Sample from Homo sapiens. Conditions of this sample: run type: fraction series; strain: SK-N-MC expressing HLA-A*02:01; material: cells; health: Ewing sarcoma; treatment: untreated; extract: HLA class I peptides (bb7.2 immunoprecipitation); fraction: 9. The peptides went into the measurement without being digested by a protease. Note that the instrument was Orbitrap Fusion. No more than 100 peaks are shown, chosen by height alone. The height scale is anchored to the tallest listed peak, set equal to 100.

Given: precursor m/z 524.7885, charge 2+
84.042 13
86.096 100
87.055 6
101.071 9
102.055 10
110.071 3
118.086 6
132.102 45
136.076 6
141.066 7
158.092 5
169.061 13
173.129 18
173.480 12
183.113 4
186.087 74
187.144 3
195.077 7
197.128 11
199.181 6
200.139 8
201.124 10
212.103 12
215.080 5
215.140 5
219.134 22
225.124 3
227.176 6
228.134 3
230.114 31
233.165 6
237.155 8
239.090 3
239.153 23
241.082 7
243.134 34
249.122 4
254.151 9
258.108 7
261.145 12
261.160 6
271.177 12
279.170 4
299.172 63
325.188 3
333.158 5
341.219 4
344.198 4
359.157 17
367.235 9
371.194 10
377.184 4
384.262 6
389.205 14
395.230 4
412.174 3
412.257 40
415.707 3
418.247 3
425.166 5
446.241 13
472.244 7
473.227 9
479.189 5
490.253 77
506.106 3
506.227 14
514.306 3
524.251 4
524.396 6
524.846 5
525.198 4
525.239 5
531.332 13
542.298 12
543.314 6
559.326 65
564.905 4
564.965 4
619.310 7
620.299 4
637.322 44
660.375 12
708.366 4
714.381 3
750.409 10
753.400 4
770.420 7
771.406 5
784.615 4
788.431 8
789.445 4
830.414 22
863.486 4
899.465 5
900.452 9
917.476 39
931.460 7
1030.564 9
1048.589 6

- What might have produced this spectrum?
  - ANILFTQEL - 99%

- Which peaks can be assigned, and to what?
  86.096: imm. L/I
87.055: imm. N
101.071: imm. Q
102.055: imm. E
132.102: y1
158.092: a2
169.061: b2-NH3
186.087: b2
199.181: int. IL-CO
200.139: int. NI-CO
212.103: int. TQ-H2O
227.176: int. IL
228.134: int. NI
230.114: int. TQ
233.165: int. LF-CO
243.134: y2-H2O
249.122: int. FT
258.108: int. QE
261.145: y2
261.160: int. LF
271.177: a3
299.172: b3
341.219: int. NIL
359.157: int. TQE
371.194: y3-H2O
377.184: int. FTQ
384.262: a4
389.205: y3
395.230: b4-NH3
412.257: b4
472.244: y4-H2O
473.227: y4-NH3
490.253: y4
506.227: int. FTQE
531.332: a5
542.298: b5-NH3
559.326: b5
619.310: y5-H2O
620.299: y5-NH3
637.322: y5
660.375: b6
750.409: y6
770.420: b7-H2O
771.406: b7-NH3
788.431: b7
863.486: y7
899.465: b8-H2O
900.452: b8-NH3
917.476: b8

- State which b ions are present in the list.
  b2, b3, b4, b5, b6, b7 and b8.